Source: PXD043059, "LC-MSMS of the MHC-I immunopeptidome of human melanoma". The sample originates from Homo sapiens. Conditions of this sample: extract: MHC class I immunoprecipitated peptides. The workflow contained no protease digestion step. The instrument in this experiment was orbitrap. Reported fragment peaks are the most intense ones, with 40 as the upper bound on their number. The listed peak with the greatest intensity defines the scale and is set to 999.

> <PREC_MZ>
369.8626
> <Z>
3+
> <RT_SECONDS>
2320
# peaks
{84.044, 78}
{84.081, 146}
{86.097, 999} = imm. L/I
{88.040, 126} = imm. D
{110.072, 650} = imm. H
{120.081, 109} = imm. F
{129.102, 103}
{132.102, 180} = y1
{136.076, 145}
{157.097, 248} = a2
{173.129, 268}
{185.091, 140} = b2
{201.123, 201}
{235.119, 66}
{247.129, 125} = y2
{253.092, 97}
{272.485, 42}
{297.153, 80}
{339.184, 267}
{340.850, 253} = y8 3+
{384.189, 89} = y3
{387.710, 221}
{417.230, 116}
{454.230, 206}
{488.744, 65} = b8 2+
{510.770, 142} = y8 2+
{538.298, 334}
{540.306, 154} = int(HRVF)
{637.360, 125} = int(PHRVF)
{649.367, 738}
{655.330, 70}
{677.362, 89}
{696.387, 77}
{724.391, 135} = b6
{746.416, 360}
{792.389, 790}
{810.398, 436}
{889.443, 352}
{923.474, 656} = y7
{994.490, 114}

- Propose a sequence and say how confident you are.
  SPHRVFHDL
ID confidence: 0.99